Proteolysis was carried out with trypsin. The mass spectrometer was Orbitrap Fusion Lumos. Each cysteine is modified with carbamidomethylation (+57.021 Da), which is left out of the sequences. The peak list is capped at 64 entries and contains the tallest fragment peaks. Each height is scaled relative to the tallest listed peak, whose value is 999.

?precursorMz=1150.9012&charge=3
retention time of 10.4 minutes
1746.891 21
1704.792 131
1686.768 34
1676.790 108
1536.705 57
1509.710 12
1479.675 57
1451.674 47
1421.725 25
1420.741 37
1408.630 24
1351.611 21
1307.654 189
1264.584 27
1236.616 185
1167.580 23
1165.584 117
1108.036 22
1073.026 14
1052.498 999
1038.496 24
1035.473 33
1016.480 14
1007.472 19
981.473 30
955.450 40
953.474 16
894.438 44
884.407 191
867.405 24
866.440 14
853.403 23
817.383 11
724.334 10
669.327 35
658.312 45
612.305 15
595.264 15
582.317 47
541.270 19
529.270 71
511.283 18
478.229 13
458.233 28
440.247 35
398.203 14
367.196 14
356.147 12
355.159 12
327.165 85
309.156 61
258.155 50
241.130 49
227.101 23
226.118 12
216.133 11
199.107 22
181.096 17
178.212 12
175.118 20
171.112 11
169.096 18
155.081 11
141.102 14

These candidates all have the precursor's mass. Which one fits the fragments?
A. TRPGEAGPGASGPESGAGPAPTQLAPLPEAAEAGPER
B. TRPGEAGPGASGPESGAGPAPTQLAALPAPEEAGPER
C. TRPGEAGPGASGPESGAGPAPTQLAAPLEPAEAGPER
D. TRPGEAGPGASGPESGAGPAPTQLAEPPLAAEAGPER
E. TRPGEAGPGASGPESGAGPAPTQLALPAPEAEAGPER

The answer is B. In terms of matched b and y ions, the counts are 23 for A, 28 for B, 26 for C, 23 for D and 25 for E.

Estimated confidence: firm
Ions assigned:
1052.50  y10
884.41  y8
1307.65  y13
1236.62  y12
1704.79  b20
1165.58  y11
1676.79  a20
327.17  int PTQ
529.27  y5
309.16  int PTQ-H2O
1536.71  b18
1479.68  b17
258.16  b2
241.13  b2-NH3
1451.67  a17
658.31  y6
894.44  b10
955.45  y9
1420.74  y14
669.33  b7
440.25  int PTQL
1686.77  b20-H2O
1035.47  y10-NH3
981.47  b11
458.23  y4
1264.58  b14
1408.63  b16
1038.50  b12
227.10  int PE
1108.04  b25(2+)
199.11  int PT
1351.61  b15
1746.89  y17
175.12  y1
1007.47  b23-NH3(2+)
541.27  b5
511.28  int PTQLA
169.10  int PA
181.10  int PT-H2O
953.47  a11
612.31  b6
141.10  int PA-CO
866.44  a10
367.20  int PAPT
398.20  int APTQ
478.23  y9(2+)
356.15  int PEE
355.16  int PGEA
226.12  int AGP
817.38  b19(2+)
155.08  int PG
171.11  int PT-CO